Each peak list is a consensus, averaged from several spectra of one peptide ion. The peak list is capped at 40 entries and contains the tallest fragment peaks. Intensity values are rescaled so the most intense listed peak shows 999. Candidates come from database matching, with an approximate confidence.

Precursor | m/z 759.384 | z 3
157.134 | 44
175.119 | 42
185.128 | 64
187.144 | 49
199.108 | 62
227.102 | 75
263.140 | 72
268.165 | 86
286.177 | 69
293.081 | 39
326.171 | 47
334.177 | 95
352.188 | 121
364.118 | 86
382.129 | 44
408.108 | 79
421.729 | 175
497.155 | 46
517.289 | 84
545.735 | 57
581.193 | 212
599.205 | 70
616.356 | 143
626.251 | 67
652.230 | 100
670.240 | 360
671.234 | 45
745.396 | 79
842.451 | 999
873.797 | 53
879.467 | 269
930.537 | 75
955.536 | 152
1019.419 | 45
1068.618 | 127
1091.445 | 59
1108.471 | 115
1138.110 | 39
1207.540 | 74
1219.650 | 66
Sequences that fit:
1) VN[Deamidated]SFC[Carbamidomethyl]NIDSAVLLPEVWVGR (0.55)
2) VNSFC[Carbamidomethyl]N[Deamidated]IDSAVLLPEVWVGR (0.35)
Too few site-determining ions to place the modification firmly.
Protein match: Glucose-1-phosphate adenylyltransferase (glgC, P0A6V1)
Annotation for the first candidate: 175.119 [y1], 517.289 [y4], 616.356 [y5], 745.396 [y6], 842.451 [y7], 421.729 [y7^2+], 955.536 [y8], 1068.618 [y9], 1091.445 [b10-18], 199.108 [internal PE-28], 227.102 [internal PE], 326.171 [internal PEV]

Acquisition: Taxonomy: Escherichia coli. Precursors were fragmented using HCD.